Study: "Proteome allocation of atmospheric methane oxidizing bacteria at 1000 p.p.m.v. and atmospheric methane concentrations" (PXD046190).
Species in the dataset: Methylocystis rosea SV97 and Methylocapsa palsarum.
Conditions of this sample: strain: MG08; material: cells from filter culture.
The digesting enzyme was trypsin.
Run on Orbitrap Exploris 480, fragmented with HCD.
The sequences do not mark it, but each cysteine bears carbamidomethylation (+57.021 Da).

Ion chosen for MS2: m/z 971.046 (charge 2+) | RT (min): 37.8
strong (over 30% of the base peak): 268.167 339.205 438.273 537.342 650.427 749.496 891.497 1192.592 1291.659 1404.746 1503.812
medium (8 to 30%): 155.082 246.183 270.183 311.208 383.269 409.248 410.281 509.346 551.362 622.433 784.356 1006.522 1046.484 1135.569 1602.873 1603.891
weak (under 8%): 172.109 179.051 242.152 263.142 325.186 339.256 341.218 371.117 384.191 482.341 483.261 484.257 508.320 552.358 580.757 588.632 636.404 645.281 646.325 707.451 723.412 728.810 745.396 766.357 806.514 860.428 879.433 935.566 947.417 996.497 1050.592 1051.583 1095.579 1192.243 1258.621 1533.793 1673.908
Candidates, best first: {"PGLAVVLVGEDPASQVYVK": "near certain, 99%"}
Modified residues: none
Molecular formula: C89H145N21O27
Calculated monoisotopic mass: 1940.0619 Da
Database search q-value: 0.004
Order not fixed by the main ion series: P1-G2, P12-A13, S14-Q15, V18-K19
Fragment matches:
mz,ion
155.082,b2
242.152,internal GLA
246.183,y2
263.142,internal VY
268.167,b3
270.183,internal AVV
311.208,a4
339.205,b4
341.218,internal GLAV
383.269,internal LAVV
384.191,internal PASQ
409.248,y3
410.281,a5
438.273,b5
483.261,internal PASQV
508.320,y4
509.346,a6
537.342,b6
622.433,a7
646.325,internal PASQVY
650.427,b7
723.412,y6
749.496,b8
806.514,b9
891.497,y8
935.566,b10
1006.522,y9
1050.592,b11
1135.569,y10
1192.592,y11
1291.659,y12
1404.746,y13
1503.812,y14
1602.873,y15
1673.908,y16